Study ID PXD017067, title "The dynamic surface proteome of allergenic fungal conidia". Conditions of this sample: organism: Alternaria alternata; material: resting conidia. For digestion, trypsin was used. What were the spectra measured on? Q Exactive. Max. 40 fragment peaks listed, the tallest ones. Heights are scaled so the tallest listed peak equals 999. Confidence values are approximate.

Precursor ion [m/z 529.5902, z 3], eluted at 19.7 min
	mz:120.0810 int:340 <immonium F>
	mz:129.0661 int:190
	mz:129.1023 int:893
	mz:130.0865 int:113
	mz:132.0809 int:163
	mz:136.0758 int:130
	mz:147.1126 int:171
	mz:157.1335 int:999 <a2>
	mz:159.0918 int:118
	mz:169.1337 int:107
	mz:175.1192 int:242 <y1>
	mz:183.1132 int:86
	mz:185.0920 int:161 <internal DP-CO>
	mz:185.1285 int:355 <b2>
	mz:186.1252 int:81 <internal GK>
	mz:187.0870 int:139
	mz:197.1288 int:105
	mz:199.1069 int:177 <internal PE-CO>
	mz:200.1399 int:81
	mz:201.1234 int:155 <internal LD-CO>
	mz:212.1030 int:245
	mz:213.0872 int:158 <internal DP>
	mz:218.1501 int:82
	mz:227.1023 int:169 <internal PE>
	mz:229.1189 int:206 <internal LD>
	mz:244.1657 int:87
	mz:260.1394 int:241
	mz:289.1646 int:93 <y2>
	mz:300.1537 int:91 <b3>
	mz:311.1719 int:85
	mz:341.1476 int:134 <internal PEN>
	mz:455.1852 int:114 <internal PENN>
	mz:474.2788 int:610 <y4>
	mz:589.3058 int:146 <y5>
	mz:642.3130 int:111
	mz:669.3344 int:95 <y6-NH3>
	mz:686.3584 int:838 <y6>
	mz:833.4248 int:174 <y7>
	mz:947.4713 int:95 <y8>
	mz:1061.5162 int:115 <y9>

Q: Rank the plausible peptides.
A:
* ALDPENNFPDGKNR, confident, 99%

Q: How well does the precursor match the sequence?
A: We calculate m/z 529.5901, so the error is +0.2 ppm.

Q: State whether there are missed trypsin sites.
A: The number of missed sites is 1: after K12.

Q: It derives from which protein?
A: D-xylose 1-dehydrogenase (NADP(+), D-xylono-1,5-lactone-forming) (AA0117_g7768, A0A4Q4NBX8, Alternaria alternata), residues 171 to 184; the same sequence is also encoded elsewhere (other genes: 1).

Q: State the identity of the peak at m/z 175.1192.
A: m/z 175.1192 = y1; the last residue (R), charge 1+.